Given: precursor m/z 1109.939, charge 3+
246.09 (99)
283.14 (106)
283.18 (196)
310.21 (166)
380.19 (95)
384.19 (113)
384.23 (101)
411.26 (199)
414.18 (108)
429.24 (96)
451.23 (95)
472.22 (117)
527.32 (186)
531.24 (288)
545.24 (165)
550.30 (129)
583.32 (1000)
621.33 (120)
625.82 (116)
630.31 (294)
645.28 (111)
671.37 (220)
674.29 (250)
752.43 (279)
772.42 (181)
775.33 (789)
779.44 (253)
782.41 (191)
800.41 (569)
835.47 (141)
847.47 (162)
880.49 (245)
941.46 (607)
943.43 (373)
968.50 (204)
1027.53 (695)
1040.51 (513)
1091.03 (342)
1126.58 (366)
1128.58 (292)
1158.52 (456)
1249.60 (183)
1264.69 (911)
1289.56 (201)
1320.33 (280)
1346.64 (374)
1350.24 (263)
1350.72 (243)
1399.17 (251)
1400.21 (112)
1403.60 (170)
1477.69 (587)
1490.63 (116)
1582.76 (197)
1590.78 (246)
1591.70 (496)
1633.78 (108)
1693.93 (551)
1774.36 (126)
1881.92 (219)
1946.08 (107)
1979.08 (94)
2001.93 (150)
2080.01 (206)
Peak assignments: 429.24 = y4, 583.32 = y6 +PG, 779.44 = y8 +PV, 880.49 = y9 +T, 1693.93 = y16, 847.47 = y16(2+), 1979.08 = y19 +ATL, 1264.69 = y25(2+), 531.24 = b5, 630.31 = b6 +V, 800.41 = b8 +GI, 968.50 = b10 +PA, 625.82 = b13(2+) +PNA, 384.19 = b4-H2O, 782.41 = b8-H2O, 772.42 = a8, 283.14 = internal APN, 380.19 = internal PAPN, 451.23 = internal PAPNA, 550.30 = internal PAPNAV
Peptide candidates:
* (ac)-SGSKEVGIPAPNAVATLPDNIKFVTPVPGPQGK	high, 90%
Mods: acetylation on the N-terminus
Formula: C150H243N39O46
Calculated mass: 3326.7874 Da
Intensity explained: 33%
Cleavages seen: 11 of 32
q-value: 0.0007
Measured neutral mass: 3326.795 Da

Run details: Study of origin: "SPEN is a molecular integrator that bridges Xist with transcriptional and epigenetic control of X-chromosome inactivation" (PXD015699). Origin (species): Mus musculus. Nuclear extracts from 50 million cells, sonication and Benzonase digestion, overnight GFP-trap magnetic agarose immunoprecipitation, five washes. Experimental condition: material: nuclear extract; extract: GFP-trap immunoprecipitate. Proteins were cut into peptides with trypsin. Instrument = Q Exactive HF-X; fragmentation = HCD.